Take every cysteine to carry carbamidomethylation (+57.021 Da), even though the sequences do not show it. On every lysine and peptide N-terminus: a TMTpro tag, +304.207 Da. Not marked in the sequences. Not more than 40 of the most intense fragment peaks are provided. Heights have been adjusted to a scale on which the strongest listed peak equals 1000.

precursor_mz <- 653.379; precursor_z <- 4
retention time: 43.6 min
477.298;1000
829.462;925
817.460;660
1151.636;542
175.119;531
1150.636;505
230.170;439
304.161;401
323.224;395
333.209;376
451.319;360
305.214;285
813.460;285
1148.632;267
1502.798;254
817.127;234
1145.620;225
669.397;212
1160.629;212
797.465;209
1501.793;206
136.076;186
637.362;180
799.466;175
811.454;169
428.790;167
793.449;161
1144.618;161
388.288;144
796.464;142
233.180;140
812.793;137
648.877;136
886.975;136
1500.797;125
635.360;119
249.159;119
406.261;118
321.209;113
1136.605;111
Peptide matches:
1. TKDGVVEITGKHEER [firm, 99%]
Mods: only the fixed ones | Chemical formula: C95[13C]21H195N25[15N]6O35 | Matched intensity: 39% | Bond coverage: 7 of 14 | From protein: Heat shock protein beta-1 (HSPB1, P04792) | Neutral mass: 2609.487 Da
Matched peaks:
ion	m/z
b3++	477.298
y12++	829.462
y1	175.119
y2	304.161
tag ion	305.214
b7++	669.397
y7	1160.629
y8++	637.362
b10-NH3++	796.464
b14+++	812.793
p-H2O++++	648.877
y13++	886.975
b1	406.261

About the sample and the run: The sample was sourced from Homo sapiens. The peptides come from proteins digested with trypsin. The peptide ions were fragmented by HCD; the mass spectrometer was Orbitrap Exploris 480.